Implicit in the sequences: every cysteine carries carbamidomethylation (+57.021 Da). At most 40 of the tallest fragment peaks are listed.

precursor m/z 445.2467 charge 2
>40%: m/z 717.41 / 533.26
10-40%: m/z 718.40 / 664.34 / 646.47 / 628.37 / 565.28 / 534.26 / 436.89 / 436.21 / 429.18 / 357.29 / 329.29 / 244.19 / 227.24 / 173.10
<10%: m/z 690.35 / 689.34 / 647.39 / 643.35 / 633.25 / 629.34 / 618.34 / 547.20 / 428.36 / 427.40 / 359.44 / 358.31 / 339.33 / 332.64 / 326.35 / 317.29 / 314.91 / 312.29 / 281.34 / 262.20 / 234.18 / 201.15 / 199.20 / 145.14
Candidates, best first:
1) TAALPNFR (confidence 98%)
Calculated mass: 888.4818 Da
Precursor mass error: -3.3 ppm
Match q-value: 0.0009
Measured neutral mass: 888.479 Da
Order not shown by the fragments: T1-A2, P5-R8
Interpreted peaks: 533.26 [y4] | 717.41 [y6] | 357.29 [b4] | 534.26 [y4 13C] | 646.47 [y5] | 173.10 [b2] | 244.19 [b3] | 718.40 [y6 13C] | 628.37 [y5-H2O] | 145.14 [a2] | 358.31 [b4 13C] | 647.39 [y5 13C] | 339.33 [b4-H2O]

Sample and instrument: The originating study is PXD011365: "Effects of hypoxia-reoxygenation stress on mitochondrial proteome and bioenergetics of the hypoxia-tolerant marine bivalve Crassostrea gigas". Sample source (organism): Magallana gigas. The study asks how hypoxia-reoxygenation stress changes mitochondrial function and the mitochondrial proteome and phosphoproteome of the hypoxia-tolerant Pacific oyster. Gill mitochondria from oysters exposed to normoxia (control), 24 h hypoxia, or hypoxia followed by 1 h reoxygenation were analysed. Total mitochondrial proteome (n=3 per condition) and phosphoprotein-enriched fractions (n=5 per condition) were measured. Experimental condition: material: gill mitochondria; extract: phosphoprotein-enriched mitochondrial proteins. Protease used: trypsin. Fragment tolerance: 0.5 m/z.